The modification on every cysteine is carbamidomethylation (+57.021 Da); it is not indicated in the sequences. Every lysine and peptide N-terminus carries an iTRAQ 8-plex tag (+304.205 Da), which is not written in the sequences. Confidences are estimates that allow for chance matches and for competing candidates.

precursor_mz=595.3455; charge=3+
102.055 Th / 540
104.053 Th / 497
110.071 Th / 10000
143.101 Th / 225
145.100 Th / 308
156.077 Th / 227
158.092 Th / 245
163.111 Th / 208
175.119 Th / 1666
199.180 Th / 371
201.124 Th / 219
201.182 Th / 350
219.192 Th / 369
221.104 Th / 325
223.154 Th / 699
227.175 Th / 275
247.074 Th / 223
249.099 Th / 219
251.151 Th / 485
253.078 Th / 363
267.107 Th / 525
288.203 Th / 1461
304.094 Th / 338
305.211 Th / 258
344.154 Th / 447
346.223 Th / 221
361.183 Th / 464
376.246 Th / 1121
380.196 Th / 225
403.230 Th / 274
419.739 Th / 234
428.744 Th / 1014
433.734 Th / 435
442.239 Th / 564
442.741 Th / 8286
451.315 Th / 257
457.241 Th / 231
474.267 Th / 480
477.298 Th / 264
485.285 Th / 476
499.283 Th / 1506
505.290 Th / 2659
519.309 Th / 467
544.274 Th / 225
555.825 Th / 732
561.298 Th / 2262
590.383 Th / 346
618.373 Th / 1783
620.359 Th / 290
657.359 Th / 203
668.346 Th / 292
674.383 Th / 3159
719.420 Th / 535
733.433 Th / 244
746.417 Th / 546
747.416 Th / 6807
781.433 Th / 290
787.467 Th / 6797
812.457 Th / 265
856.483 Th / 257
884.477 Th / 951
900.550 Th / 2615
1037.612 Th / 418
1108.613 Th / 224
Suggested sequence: AELEHILLSLGER [very strong, 99%]
PTMs: only the fixed ones | Backbone bonds with an ion: 11 of 12 | Source protein: Myosin light chain (C7M84_006026, A0A3R7M961) | Position in protein: 105-117 | Taxon: Penaeus vannamei | Measured neutral mass: 1783.015 Da | Specificity: one end was not made by the enzyme
What each peak is: E immonium = 102.055 | H immonium = 110.071 | y1-NH3 = 158.092 | y1 = 175.119 | internal IL-CO = 199.180 | internal LS = 201.124 | internal HI-CO = 223.154 | internal IL = 227.175 | internal EH-H2O = 249.099 | internal HI = 251.151 | internal EH = 267.107 | whole tag = 305.211 | y3-NH3 = 344.154 | y3 = 361.183 | b1 = 376.246 | internal LEH = 380.196 | b5-H2O²⁺ = 433.734 | b5²⁺ = 442.741 | y4-NH3 = 457.241 | y4 = 474.267 | a2 = 477.298 | b6²⁺ = 499.283 | b2 = 505.290 | y9²⁺ = 519.309 | y5-NH3 = 544.274 | b7²⁺ = 555.825 | y5 = 561.298 | a3 = 590.383 | b3 = 618.373 | y6-NH3 = 657.359 | y6 = 674.383 | a4 = 719.420 | b4 = 747.416 | y7 = 787.467 | a5 = 856.483 | b5 = 884.477 | y8 = 900.550 | y9 = 1037.612

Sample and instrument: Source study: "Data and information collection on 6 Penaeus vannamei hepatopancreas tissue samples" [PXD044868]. Sample organism: Penaeus vannamei. Conditions of this sample: material: hepatopancreas; treatment: white spot syndrome virus infection; time: 12 h post infection. The peptides come from proteins digested with trypsin. These spectra were measured on Q Exactive HF.